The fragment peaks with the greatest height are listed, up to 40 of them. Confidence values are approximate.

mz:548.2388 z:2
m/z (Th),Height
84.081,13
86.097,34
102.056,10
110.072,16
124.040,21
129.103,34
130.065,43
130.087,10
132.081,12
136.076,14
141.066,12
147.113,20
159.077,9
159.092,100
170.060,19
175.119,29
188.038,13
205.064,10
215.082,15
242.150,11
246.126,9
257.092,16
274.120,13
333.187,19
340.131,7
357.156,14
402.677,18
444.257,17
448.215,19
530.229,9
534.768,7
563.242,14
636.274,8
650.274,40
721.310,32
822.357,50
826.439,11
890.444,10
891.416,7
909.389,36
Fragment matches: y1 at 175.119; y3 at 333.187; y4 at 448.215; y5 at 563.242; y6 at 650.274; y7 at 721.310; y8 at 822.357; y9 at 909.389; b2 at 274.120; y8-H2O²⁺ at 402.677; b3-H2O at 357.156; a2 at 246.126; int AS-H2O at 141.066; int AS at 159.077; imm W at 159.092
Match: WSTASDDASR
Chance of being right: 99%
Runners-up: none close
Formula: C44H66N14O19 | Monoisotopic mass: 1094.4629 Da | Precursor error: +0.2 ppm | Explained intensity: 52% | Source protein: Similar to copine VIII isoform 2 (Esi_0144_0057, D7FKI8) | Protein positions: 228-237 | Precursor neutral mass: 1094.463 Da | Stretches of unproven order: A8-S9

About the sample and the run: The specimen is from Ectocarpus siliculosus. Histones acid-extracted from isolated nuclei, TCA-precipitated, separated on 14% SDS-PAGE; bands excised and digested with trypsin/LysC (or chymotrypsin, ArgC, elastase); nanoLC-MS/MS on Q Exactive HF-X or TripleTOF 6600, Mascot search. Conditions of this sample: strain: Ec32; material: histones from isolated nuclei; extract: acid-extracted histones, SDS-PAGE gel band, protease digest. The proteins had been digested by trypsin. The spectra come from Q Exactive HF-X, and fragmentation was by HCD.